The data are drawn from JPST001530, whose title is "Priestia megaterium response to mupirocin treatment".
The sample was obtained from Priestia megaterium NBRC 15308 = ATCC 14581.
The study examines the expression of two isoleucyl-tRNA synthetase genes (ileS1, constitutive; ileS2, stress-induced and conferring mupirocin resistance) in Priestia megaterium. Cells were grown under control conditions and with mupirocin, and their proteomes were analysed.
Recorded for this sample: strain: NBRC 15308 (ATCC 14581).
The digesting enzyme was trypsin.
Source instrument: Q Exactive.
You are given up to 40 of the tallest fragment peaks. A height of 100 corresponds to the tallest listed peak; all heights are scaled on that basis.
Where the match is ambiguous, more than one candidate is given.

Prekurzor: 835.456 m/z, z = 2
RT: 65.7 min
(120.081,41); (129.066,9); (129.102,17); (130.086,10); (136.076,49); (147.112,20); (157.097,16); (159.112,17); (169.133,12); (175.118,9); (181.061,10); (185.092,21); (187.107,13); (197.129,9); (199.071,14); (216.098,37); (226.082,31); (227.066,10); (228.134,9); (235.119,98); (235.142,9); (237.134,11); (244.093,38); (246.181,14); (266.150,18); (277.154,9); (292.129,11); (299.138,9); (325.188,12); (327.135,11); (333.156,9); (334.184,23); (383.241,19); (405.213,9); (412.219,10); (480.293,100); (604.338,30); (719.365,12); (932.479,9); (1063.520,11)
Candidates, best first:
- SPVQAYNFAVIPHVK (confidence 0.90)
Backbone bonds with an ion: 6 of 14 | Order taken from the database: S1-P2, V3-Q4, A5-I11
Marked peaks: 120.081 is Imm-F, 129.102 is y1-H2O, 130.086 is y1-NH3, 136.076 is Imm-Y, 147.112 is y1, 157.097 is a2, 185.092 is b2, 246.181 is y2, 266.150 is b3-H2O, 325.188 is internal PVQ, 333.156 is internal NFA, 334.184 is internal PHV, 383.241 is y3, 412.219 is b4, 480.293 is y4